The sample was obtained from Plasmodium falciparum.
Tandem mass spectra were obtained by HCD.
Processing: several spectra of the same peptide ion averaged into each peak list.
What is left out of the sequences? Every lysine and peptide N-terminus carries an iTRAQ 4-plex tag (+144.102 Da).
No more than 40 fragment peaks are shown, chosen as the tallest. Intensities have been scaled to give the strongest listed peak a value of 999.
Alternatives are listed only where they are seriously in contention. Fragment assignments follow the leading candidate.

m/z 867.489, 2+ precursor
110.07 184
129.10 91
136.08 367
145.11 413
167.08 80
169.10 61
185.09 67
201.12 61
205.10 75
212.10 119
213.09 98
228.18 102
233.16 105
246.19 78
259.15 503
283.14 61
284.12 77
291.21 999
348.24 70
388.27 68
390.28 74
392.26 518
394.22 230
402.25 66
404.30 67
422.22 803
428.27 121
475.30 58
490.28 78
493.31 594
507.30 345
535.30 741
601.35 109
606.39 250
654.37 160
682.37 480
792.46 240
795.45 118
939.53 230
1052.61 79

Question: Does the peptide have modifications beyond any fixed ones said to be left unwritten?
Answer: No, none.

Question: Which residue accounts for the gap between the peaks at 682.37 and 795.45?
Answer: The separation is 113.08, consistent with leucine or isoleucine (L/I) at residue mass 113.08.

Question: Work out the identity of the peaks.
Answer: y1 +K = 291.21, y2 +T = 392.26, y3 +T = 493.31, y4 +I = 606.39, y6 +GE = 792.46, y7 +F = 939.53, y8 +I = 1052.61, b1 +N = 259.15, b2 +Y = 422.22, b3 +I = 535.30, b4 +F = 682.37, b5 +I = 795.45, y3-H2O = 475.30, a2 = 394.22, a3 = 507.30, a4 = 654.37, internal FG = 205.10, immonium Y = 136.08, cleaved tag = 145.11

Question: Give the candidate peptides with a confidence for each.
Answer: NYIFIFGEITTK (prob. 0.99)

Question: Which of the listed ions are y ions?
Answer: y1, y2, y3, y4, y6, y7 and y8.

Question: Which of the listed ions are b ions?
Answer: b1, b2, b3, b4 and b5.

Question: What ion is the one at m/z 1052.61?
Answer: The signal at m/z 1052.61 is annotated y8: the last 8 residues (IFGEITTK), charge 1+.